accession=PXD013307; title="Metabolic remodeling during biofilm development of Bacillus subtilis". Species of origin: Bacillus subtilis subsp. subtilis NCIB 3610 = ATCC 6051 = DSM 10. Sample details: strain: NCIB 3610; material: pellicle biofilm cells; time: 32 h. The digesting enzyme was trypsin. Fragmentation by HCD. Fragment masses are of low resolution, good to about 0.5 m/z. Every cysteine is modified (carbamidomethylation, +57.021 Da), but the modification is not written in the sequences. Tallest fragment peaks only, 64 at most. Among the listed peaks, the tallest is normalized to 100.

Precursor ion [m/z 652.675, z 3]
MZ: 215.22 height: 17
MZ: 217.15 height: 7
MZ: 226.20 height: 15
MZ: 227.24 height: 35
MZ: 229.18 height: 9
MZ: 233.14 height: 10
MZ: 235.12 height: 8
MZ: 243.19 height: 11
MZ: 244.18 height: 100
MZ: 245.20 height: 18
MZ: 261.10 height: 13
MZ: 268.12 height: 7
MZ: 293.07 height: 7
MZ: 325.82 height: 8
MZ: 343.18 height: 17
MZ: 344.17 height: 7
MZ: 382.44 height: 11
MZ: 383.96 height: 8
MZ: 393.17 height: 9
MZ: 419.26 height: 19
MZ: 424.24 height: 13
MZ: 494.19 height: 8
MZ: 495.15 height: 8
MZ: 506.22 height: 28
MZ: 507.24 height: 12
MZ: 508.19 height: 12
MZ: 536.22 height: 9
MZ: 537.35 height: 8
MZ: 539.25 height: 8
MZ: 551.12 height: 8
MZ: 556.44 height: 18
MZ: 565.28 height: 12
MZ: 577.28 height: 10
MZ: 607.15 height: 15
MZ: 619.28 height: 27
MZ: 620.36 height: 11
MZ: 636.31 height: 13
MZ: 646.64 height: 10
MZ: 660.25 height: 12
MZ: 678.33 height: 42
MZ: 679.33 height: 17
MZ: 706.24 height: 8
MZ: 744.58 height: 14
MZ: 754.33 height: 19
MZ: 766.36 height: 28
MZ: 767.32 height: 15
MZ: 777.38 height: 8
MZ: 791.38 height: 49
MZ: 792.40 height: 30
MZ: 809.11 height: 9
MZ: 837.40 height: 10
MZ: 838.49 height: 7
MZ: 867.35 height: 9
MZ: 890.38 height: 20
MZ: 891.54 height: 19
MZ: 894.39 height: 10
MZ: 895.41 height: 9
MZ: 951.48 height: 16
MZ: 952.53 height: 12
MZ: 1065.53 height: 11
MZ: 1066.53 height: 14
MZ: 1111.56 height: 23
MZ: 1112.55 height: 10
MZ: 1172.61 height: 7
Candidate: LLIETDCPFLTPHPFR
Reliability: 99%
Mods: only the fixed ones | Explained intensity: 19% | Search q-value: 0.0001 | Species: Bacillus subtilis | Precursor neutral mass: 1955.003 Da | Order not fixed by the main ion series: I3-E4, T5-C7, P8-F9, T11-H13, P14-R16
Fragment annotation: 227.24 is b2; 235.12 is b4²⁺; 419.26 is y3; 539.25 is y4-NH3; 556.44 is y4 or y9²⁺; 636.31 is y10²⁺ or y5-NH3; 744.58 is y12²⁺; 754.33 is y6; 809.11 is y13²⁺ or b14-H2O²⁺; 867.35 is y7; 1111.56 is y9; 1112.55 is y9 M+1